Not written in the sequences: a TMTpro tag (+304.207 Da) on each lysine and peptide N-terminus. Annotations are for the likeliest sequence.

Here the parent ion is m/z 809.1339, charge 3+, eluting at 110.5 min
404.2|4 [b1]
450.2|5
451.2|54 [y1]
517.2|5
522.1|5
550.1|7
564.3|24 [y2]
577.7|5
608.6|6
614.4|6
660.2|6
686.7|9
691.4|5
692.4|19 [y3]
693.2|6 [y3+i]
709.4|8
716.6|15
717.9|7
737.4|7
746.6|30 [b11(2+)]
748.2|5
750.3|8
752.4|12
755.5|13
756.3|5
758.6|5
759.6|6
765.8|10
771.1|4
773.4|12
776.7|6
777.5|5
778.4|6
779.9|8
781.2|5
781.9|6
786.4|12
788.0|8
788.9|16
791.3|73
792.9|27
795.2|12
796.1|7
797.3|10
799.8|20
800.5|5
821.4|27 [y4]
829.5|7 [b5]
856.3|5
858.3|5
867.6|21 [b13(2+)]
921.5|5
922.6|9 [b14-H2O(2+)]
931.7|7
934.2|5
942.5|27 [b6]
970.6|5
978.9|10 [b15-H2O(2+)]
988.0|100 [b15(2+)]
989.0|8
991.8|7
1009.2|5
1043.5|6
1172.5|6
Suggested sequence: VLAQLLTEM[Oxidation]DGIEQLK
Estimated confidence: 0.99
Elemental formula: C95[13C]14H187N21[15N]4O33S
Precursor mass error: +0.2 ppm
Intensity explained: 42%
Bonds covered: 8 of 15
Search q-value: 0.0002
Protein: ATPase family gene 2 protein homolog A (Afg2a, Q3UMC0)
Taxon: Mus musculus
Residues whose order the peaks leave open: L2-L5, T7-G11

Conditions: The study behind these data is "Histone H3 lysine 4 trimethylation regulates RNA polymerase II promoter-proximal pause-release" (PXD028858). The sample was obtained from Mus musculus. The study asks how acute loss of H3K4me3, induced by auxin-triggered degradation of the SET1/COMPASS subunit DPY30 in mouse embryonic stem cells, affects RNA polymerase II transcription. In this dataset the RNA polymerase II interactome is compared between DMSO-treated (0 h) and auxin-treated (8 h) DPY30-mAID cells, using RNA polymerase II and IgG immunoprecipitations quantified together by TMTpro multiplexing. Sample conditions: strain: E14 embryonic stem cells, DPY30-mAID; material: cells; extract: immunoprecipitate; mixed conditions: vehicle (DMSO) 0 h and auxin 8 h; anti-RNA polymerase II and IgG control pull-downs. The enzyme used for digestion was trypsin. The mass spectrometer used was Orbitrap Fusion Lumos, with CID as the fragmentation method. MS2 resolution: low (0.5 m/z tolerance).